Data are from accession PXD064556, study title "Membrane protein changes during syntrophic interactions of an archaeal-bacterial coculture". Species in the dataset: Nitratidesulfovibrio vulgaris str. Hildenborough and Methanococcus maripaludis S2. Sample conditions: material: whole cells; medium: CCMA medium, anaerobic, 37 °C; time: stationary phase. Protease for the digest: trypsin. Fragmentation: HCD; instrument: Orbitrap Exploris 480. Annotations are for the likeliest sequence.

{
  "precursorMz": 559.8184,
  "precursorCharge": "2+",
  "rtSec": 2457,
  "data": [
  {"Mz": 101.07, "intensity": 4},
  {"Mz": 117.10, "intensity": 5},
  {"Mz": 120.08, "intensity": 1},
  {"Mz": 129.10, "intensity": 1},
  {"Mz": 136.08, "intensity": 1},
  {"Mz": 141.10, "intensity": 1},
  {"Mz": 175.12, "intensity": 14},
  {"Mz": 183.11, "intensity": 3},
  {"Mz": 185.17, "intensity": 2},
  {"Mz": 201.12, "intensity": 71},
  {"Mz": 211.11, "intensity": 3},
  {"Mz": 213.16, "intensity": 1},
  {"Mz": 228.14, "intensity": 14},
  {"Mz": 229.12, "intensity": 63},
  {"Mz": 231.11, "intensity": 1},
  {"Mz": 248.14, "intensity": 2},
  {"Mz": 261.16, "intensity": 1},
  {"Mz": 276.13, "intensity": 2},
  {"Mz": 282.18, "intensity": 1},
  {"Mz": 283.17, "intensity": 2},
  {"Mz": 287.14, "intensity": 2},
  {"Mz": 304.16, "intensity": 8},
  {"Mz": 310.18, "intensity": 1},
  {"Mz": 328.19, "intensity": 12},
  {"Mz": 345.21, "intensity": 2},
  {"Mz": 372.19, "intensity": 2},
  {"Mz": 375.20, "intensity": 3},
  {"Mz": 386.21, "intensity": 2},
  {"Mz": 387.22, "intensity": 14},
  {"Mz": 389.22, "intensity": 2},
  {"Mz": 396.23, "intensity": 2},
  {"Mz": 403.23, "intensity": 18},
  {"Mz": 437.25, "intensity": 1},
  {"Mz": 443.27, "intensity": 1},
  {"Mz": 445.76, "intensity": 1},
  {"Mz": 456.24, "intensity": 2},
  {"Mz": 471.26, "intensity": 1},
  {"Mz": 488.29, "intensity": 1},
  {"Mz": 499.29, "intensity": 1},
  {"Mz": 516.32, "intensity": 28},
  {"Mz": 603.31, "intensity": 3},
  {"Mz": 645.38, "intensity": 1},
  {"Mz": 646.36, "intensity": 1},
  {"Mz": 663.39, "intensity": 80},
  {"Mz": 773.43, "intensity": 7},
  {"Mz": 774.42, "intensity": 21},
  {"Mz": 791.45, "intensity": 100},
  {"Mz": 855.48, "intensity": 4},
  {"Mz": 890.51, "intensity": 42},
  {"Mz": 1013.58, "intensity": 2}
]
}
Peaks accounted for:
101.07  Q immonium
120.08  F immonium
175.12  y1
185.17  int. LV-28
201.12  a2
211.11  b2-18
213.16  int. LV
228.14  int. VQ
229.12  b2
248.14  int. QF-28
261.16  int. FL
276.13  int. QF
287.14  y2-17
304.16  y2
310.18  b3-18
328.19  b3
375.20  int. VQF
386.21  y3-17
387.22  y6-18(2+)
389.22  int. QFL
396.23  y6(2+)
403.23  y3
437.25  y7-17(2+)
445.76  y7(2+)
456.24  b4
488.29  int. LVQF
499.29  y4-17
516.32  y4
603.31  b5
645.38  y5-18
646.36  y5-17
663.39  y5
773.43  y6-18
774.42  y6-17
791.45  y6
890.51  y7
Sequence: DLVQFLVER
P(correct): 0.99
PTMs: none
Chemical formula: C51H83N13O15
Calculated monoisotopic mass: 1117.6132 Da
Mass error: +8.1 ppm
Intensity explained: 95%
Bonds covered: 7 of 8
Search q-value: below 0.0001
From protein: Oxidoreductase, FAD/iron-sulfur cluster-binding domain protein (DVU_3071, Q726N5)
Protein positions: 1021-1029